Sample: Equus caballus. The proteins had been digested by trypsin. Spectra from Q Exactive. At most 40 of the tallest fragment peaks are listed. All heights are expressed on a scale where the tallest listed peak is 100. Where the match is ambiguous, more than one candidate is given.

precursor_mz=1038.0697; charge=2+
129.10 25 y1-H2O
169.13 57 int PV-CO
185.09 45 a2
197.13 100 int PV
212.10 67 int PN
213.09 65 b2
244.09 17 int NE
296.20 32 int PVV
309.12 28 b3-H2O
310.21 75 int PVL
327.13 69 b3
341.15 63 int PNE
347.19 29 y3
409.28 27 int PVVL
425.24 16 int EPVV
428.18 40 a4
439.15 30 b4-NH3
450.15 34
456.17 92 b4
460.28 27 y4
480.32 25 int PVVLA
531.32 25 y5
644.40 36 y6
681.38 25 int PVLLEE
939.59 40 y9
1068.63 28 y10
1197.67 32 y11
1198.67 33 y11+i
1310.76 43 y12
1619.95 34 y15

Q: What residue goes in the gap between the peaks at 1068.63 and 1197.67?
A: The gap comes to 129.04. The residue that fits is glutamate (E), residue mass 129.04.

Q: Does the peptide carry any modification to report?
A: Nope.

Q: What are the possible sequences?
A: DPNEPVLLEEPVVLALAEK - 99%

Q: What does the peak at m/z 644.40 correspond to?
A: The ion observed at m/z 644.40 is y6. It represents the last 6 residues (LALAEK), charge 1+.

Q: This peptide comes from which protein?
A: Aldo-keto reductase family 1 member A1 (AKR1A1, K9K2L1), residues 221 to 239; it is shared, with other genes numbering 1.

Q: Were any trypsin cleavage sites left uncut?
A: Missed sites: 0.

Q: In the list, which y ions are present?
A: y3, y4, y5, y6, y9, y10, y11, y12 and y15.